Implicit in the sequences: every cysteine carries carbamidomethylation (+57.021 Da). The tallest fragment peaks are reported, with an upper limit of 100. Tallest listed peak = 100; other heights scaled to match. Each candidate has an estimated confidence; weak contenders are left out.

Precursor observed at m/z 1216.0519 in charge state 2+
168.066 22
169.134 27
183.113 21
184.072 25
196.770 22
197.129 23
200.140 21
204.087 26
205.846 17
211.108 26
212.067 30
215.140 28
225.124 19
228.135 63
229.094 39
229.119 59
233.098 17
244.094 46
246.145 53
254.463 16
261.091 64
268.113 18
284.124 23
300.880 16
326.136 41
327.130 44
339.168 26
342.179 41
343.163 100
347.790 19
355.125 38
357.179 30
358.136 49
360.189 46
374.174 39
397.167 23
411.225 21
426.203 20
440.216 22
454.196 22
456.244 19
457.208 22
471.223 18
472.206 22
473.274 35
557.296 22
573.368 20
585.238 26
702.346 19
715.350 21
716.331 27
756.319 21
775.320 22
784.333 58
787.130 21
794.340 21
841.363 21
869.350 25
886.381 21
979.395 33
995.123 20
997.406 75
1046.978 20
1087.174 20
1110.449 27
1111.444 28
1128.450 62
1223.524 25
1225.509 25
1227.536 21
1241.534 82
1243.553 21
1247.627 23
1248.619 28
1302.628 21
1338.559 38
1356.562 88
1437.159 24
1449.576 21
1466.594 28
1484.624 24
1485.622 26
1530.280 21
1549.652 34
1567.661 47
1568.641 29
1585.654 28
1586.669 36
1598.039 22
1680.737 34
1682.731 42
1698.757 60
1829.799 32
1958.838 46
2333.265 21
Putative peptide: EENLDMHQMLDQTLMELNNL [99%]
Mods: none
Chemical formula: C100H163N27O37S3
Calculated monoisotopic mass: 2430.0865 Da
Share of listed intensity explained: 58%
Backbone bonds with an ion: 11 of 19
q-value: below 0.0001
Species: Dicentrarchus labrax
Order taken from the database: E1-H7, T13-L14, N19-L20
Assigned peaks: 197.129 int TL-H2O, 215.140 int TL, 228.135 y2-H2O+, 229.094 int NN, 229.119 y2-NH3+, 233.098 int ME-CO, 244.094 int EN, 246.145 y2+, 261.091 int ME, 339.168 int ENL-H2O, 342.179 y3-H2O+, 343.163 y3-NH3+, 355.125 b3-H2O+, 357.179 int ENL, 360.189 y3+, 374.174 int LME, 397.167 int MHQ, 456.244 y4-NH3+, 471.223 int ELNN, 472.206 int ENLD, 473.274 y4+, 715.350 y6-H2O+, 716.331 y6-NH3+, 784.333 b13-H2O++, 841.363 b14-NH3++, 869.350 b7+, 979.395 b8-H2O+, 997.406 b8+, 1110.449 b9-H2O+, 1111.444 b9-H2O+ 13C, 1128.450 b9+, 1223.524 b10-H2O+, 1241.534 b10+, 1338.559 b11-H2O+, 1356.562 b11+, 1484.624 b12+, 1485.622 b12+ 13C, 1567.661 b13-H2O+, 1568.641 b13-NH3+, 1680.737 b14-H2O+, 1698.757 b14+, 1829.799 b15+, 1958.838 b16+

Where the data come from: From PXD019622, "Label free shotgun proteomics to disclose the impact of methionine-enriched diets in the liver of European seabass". Taxon: Dicentrarchus labrax. Protein digestion was performed with trypsin. Data were collected on Q Exactive.